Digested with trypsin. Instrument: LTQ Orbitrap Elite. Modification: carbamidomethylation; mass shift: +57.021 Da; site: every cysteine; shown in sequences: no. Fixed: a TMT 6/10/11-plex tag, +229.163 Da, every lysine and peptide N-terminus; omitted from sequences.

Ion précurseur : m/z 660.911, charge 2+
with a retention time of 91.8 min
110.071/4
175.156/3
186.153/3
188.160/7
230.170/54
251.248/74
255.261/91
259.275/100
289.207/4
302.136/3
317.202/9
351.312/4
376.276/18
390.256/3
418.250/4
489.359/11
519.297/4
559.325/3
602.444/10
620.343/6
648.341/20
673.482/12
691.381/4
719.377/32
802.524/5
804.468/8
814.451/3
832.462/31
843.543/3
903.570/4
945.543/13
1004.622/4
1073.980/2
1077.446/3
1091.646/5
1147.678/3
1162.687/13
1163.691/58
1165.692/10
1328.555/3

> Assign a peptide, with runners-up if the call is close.
STTEALIK [firm]

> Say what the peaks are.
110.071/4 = unknown
175.156/3 = unknown
186.153/3 = unknown
188.160/7 = unknown
230.170/54 = whole tag
251.248/74 = unknown
255.261/91 = unknown
259.275/100 = unknown
289.207/4 = a(1)
302.136/3 = int(TEA)
317.202/9 = b(1)
351.312/4 = unknown
376.276/18 = y(1)
390.256/3 = a(2)
418.250/4 = b(2)
489.359/11 = y(2)
519.297/4 = b(3)
559.325/3 = unknown
602.444/10 = y(3)
620.343/6 = a(4)
648.341/20 = b(4)
673.482/12 = y(4)
691.381/4 = a(5)
719.377/32 = b(5)
802.524/5 = y(5)
804.468/8 = a(6)
814.451/3 = b(6)-H2O
832.462/31 = b(6)
843.543/3 = unknown
903.570/4 = y(6)
945.543/13 = b(7)
1004.622/4 = y(7)
1073.980/2 = unknown
1077.446/3 = unknown
1091.646/5 = unknown
1147.678/3 = unknown
1162.687/13 = unknown
1163.691/58 = unknown
1165.692/10 = unknown
1328.555/3 = unknown

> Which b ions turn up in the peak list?
b1, b2, b3, b4, b5, b6 and b7.